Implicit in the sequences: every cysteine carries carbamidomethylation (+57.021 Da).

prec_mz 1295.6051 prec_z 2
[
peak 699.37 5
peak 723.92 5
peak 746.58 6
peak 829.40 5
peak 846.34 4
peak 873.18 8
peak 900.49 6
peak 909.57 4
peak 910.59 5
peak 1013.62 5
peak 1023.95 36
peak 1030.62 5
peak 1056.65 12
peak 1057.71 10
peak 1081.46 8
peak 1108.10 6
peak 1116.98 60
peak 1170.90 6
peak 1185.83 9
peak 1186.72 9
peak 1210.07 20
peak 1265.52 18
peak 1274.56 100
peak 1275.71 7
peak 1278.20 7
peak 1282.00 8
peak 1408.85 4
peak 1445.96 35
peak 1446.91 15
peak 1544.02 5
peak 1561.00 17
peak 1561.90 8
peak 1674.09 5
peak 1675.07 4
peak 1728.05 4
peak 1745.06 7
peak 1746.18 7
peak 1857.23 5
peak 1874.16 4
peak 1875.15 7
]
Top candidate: [Carbamyl]-EADADTAEAIDFLEFYARQMLK (prob. 0.85)
Modified residues: carbamylation on the N-terminus | Formula: C114H172N28O39S | Theoretical neutral mass: 2589.2057 Da | Mass error: -3.9 ppm | Protein: 1-pyrroline-5-carboxylate dehydrogenase (rocA, P39634) | Location: 129-150 | Precursor neutral mass: 2589.196 Da | Order not shown by the fragments: A2-D3, T6-A7, F12-L13, A17-K22
Interpreted peaks: b7-H2O at 699.37; y6 at 746.58; b8 at 846.34; y14²⁺ at 873.18; b9-NH3 at 900.49; y7 at 909.57; b10-NH3 at 1013.62; y17²⁺ at 1023.95; b10 at 1030.62; y8 at 1056.65; y8 M+1 at 1057.71; y18²⁺ at 1081.46; y19²⁺ at 1116.98; y9 at 1185.83; y21²⁺ at 1210.07; b12-H2O at 1274.56; b12-H2O M+1 at 1275.71; y10-NH3 at 1282.00; y11 at 1445.96; y11 M+1 at 1446.91; y12-NH3 at 1544.02; y12 at 1561.00; y12 M+1 at 1561.90; y13 at 1674.09; y13 M+1 at 1675.07; y14-NH3 at 1728.05; y14 at 1745.06; y14 M+1 at 1746.18; y15-NH3 at 1857.23; y15 at 1874.16

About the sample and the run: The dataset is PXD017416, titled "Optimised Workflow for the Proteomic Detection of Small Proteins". Organism(s): Bacillus subtilis subsp. subtilis str. 168. Sample conditions: strain: 168 trp+; material: cells; extract: Lys-C digest; method: LTQ Orbitrap Elite, CID. The experiment used CID for fragmentation. Fragment m/z values are accurate only to about 0.5.